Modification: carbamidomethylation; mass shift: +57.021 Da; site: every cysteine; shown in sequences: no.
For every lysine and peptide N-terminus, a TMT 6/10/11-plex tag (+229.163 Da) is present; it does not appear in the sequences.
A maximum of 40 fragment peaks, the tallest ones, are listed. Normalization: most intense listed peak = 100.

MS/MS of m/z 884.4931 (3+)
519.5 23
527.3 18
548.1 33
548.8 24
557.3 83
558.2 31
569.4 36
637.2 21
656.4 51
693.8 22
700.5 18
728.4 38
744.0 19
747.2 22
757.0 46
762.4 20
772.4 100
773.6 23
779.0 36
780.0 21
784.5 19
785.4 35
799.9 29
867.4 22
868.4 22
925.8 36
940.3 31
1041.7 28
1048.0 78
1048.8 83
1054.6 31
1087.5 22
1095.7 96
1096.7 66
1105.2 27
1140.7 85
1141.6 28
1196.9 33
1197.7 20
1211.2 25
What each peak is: 519.5 b3, 527.3 b9++, 557.3 y5, 558.2 y5 M+1, 728.4 b13++, 772.4 b6, 779.0 b14++, 784.5 y7, 799.9 y15++, 940.3 b8 or y18++, 1048.0 b19++, 1087.5 b20-H2O++, 1095.7 y10, 1140.7 b10, 1141.6 b10 M+1, 1196.9 y11
Putative peptide: SSDPGVPALSPFATPTLNIPLTAR
Confidence: probable, 90%
Also possible: nothing close
Modifications: only the fixed ones
Elemental formula: C117[13C]4H196N29[15N]O36
Precursor mass error: +1.6 ppm
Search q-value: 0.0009
Protein: Uncharacterized protein (PAPYR_4671, A0ABQ8UJG6)
Species: Paratrimastix pyriformis
Precursor neutral mass: 2650.457 Da
Stretches of unproven order: S1-D3, P4-V6, P7-L9, P11-A13, P15-L17, N18-I19, P20-R24

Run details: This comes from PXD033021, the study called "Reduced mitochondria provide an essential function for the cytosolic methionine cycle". The biological material was derived from Paratrimastix pyriformis. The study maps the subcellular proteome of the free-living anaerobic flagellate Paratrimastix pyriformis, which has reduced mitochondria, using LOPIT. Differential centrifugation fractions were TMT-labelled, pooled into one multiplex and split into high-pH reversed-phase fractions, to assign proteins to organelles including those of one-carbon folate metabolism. Experimental condition: material: cells; tmt channels: differential centrifugation subcellular fractions (LOPIT). The proteins had been digested by trypsin. The spectra come from Orbitrap Fusion, and fragmentation was by CID. Expect fragment mass errors of up to 0.5 m/z.